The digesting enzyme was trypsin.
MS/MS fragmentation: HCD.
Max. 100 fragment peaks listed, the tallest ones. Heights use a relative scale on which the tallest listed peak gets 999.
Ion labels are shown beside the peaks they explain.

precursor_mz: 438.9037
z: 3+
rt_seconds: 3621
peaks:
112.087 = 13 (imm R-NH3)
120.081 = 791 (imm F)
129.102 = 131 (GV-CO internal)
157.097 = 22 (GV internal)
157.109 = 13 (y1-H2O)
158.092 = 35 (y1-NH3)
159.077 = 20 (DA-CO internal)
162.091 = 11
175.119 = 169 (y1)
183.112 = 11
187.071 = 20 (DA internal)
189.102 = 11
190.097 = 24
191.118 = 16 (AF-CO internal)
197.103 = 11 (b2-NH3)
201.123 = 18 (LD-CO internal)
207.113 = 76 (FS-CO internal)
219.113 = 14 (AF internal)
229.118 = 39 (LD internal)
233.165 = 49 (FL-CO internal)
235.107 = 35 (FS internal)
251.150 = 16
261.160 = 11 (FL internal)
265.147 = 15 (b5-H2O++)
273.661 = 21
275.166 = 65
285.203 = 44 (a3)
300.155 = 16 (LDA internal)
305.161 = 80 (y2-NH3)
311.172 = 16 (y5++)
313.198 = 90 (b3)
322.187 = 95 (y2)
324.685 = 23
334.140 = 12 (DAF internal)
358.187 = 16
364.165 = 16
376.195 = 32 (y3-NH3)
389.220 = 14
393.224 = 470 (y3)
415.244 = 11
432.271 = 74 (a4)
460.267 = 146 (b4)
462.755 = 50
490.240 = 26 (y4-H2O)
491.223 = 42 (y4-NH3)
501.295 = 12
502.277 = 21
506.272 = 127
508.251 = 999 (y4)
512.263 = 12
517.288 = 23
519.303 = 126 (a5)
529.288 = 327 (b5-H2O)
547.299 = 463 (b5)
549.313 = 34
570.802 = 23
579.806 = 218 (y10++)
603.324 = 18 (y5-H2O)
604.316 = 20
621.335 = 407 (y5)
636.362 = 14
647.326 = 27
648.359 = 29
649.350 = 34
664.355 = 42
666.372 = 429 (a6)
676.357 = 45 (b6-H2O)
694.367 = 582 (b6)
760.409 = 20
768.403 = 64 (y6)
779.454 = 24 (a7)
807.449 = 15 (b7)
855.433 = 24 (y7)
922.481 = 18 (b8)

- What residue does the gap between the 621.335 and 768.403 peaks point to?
  Taking the difference yields 147.068, in agreement with phenylalanine (F), residue mass 147.068.

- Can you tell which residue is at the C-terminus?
  R (arginine).

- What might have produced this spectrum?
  {"RGVFSFLDAFR": "99%"}